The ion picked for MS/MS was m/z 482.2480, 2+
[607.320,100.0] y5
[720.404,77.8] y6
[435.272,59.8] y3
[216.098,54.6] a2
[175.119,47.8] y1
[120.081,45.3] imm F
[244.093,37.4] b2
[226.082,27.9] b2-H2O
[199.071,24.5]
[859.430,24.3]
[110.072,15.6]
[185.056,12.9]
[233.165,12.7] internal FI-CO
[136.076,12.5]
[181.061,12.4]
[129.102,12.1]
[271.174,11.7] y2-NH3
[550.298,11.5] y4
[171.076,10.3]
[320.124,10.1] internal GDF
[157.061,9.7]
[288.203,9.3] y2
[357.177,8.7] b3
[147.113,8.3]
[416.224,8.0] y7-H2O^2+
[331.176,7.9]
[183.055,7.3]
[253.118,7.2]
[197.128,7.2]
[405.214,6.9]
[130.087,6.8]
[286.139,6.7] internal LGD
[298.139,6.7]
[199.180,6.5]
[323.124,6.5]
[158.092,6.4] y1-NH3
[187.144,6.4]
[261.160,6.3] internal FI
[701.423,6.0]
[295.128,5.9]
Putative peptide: NELGDFIR, probability 99%
Elemental formula: C42H66N12O14
Precursor mass error: -0.7 ppm
Share of listed intensity explained: 71%
Bonds covered: 6 of 7
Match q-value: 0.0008
Observed mass: 962.481 Da
Stretches of unproven order: N1-E2

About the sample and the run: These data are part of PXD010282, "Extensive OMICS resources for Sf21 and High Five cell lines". Species listed for the study: Spodoptera frugiperda and Trichoplusia ni. The sample: strain: Sf21; material: cells; extract: tryptic peptides, high pH reversed-phase prefractionated; method: MaxQuant Andromeda peak list, HCD FTMS. Peptides were produced with trypsin as the protease. The software merged each recognised isotope cluster into one peak at charge 1.